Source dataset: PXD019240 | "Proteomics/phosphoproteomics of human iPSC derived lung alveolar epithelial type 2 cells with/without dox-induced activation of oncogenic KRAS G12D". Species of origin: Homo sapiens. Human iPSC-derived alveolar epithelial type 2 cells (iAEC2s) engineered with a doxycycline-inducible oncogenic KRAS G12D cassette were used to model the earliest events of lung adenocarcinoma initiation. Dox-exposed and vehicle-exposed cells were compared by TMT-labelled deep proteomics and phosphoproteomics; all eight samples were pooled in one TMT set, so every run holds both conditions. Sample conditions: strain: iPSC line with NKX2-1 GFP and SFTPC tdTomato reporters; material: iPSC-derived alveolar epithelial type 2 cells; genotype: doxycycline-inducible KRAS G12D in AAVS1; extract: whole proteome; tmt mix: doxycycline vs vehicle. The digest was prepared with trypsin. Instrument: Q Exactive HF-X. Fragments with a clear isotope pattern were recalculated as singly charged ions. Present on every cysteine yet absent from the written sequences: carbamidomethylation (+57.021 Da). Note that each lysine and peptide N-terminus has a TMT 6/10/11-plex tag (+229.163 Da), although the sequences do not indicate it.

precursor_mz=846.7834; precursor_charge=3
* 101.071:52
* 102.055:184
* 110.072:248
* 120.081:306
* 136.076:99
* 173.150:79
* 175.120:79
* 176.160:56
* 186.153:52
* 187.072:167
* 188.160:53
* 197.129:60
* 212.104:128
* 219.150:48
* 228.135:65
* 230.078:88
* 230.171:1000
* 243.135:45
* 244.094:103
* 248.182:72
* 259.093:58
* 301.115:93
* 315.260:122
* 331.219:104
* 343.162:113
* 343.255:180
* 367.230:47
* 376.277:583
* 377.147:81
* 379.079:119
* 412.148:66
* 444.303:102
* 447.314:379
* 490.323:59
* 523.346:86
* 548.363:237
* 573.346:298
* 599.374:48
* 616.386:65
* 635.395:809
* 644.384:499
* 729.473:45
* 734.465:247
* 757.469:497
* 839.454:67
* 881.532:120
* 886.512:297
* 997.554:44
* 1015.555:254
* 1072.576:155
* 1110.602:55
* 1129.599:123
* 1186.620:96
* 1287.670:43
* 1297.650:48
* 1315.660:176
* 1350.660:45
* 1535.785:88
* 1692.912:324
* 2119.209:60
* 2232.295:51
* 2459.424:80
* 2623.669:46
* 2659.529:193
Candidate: TLEALEEGGGELNDFVSTAK
Estimated confidence: 0.99
Alternative assignments: n/a
Mods: only the fixed ones | Calculated monoisotopic mass: 2537.3267 Da | Explained intensity: 73% | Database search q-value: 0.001 | Precursor neutral mass: 2537.328 Da | Residues the ladder does not order: N13-D14
Peak identities: [(376.277, "y1"), (447.314, "y2"), (548.363, "y3"), (635.395, "y4"), (734.465, "y5"), (881.532, "y6"), (1110.602, "y8"), (331.219, "b1"), (444.303, "b2"), (573.346, "b3"), (644.384, "b4"), (757.469, "b5"), (886.512, "b6"), (1015.555, "b7"), (1072.576, "b8"), (1129.599, "b9"), (1186.620, "b10"), (1315.660, "b11"), (1297.650, "b11-H2O"), (616.386, "a4"), (729.473, "a5"), (1287.670, "a11"), (187.072, "EG internal"), (228.135, "LN internal"), (230.078, "ND internal"), (243.135, "LE internal"), (244.094, "EGG internal"), (259.093, "EE internal"), (301.115, "EGGG internal"), (343.162, "LND internal"), (377.147, "NDF internal"), (102.055, "immonium E"), (120.081, "immonium F"), (230.171, "whole tag")]